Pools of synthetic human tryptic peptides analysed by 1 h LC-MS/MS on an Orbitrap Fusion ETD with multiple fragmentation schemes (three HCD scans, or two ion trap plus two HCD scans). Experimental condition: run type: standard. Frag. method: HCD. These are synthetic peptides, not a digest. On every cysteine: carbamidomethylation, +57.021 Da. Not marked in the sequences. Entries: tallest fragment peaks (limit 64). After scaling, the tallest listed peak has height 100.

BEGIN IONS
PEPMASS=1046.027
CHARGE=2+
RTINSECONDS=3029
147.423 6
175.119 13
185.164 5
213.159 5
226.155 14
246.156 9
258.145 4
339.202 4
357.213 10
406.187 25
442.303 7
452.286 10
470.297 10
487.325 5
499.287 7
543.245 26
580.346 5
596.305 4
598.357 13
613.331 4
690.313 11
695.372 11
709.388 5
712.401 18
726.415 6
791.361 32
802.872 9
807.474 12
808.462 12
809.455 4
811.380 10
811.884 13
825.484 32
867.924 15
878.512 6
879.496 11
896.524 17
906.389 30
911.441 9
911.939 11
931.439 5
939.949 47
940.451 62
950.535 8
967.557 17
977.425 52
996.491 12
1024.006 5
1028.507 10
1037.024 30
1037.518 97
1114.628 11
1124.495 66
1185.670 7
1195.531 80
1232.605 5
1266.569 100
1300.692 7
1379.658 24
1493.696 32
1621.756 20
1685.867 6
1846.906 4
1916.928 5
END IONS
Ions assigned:
175.119,y1
246.156,y2
406.187,y3
543.245,y4
690.313,y5
791.361,y6
906.389,y7
977.425,y8
1124.495,y9
1195.531,y10
1266.569,y11
1379.658,y12
1493.696,y13
1621.756,y14
811.380,y14(2+)
867.924,y15(2+)
911.441,y16(2+)
939.949,y17(2+)
996.491,y18(2+)
213.159,b2
357.213,b4
470.297,b5
598.357,b6
712.401,b7
825.484,b8
896.524,b9
967.557,b10
1114.628,b11
1185.670,b12
1300.692,b13
1685.867,b16
1916.928,b18
802.872,y14-NH3(2+)
931.439,y17-NH3(2+)
339.202,b4-H2O
452.286,b5-H2O
580.346,b6-H2O
695.372,b7-NH3
807.474,b8-H2O
808.462,b8-NH3
878.512,b9-H2O
879.496,b9-NH3
950.535,b10-NH3
185.164,a2
442.303,a5
1037.024,prec-H2O(2+)
1037.518,prec-NH3(2+)
258.145,LGS internal
811.884,y14(2+) 13C
911.939,y16(2+) 13C
940.451,y17(2+) 13C
Call: VLGSLQNLAAFADTFHCAR
Reliability: 0.99
Mods: only the fixed ones | Chemical formula: C92H143N27O27S | Theoretical neutral mass: 2090.0367 Da | Share of listed intensity explained: 93% | Bonds covered: 18 of 18 | Precursor neutral mass: 2090.039 Da | Residues whose order the peaks leave open: none